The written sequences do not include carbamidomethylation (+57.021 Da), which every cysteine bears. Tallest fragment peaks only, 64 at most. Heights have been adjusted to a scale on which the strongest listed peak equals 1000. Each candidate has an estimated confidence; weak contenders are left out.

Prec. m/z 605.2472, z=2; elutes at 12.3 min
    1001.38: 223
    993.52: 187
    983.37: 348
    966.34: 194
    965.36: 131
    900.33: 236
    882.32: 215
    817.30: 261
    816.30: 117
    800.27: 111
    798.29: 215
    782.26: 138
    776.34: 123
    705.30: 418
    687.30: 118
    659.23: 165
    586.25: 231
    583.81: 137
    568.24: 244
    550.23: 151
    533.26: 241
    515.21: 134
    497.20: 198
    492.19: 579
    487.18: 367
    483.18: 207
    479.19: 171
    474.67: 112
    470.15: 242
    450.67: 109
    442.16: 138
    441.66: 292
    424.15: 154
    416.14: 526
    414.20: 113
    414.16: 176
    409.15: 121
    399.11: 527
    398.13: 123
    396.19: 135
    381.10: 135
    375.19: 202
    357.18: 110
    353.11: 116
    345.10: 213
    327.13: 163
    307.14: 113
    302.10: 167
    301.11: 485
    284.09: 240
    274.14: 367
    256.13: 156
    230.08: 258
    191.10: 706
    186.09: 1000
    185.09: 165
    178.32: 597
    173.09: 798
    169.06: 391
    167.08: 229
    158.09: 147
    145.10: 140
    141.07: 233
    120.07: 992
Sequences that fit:
1. ANDDAGDGTTTAT (very high)
Calculated monoisotopic mass: 1208.4793 Da; Backbone bonds with an ion: 8 of 12; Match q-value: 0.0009; Observed mass: 1208.480 Da; Order not fixed by the main ion series: A1-N2, G6-D7, G8-T9
Assigned peaks:
120.07	y1
158.09	a2
169.06	b2-NH3
173.09	y2-H2O
186.09	b2
191.10	y2
230.08	internal ND
274.14	y3-H2O
284.09	b3-NH3
301.11	b3
302.10	internal DDA
345.10	internal NDD
375.19	y4-H2O
398.13	b4-H2O
399.11	b4-NH3
416.14	b4
470.15	b5-NH3
487.18	b5
533.26	y6-H2O
659.23	b7
705.30	y8-H2O
776.34	y9-H2O
800.27	b9-NH3
817.30	b9
900.33	b10-H2O
1001.38	b11-H2O

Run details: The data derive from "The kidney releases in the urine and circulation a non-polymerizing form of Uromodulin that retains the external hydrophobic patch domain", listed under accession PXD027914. The digest was prepared with trypsin. Peptide fragmentation: HCD.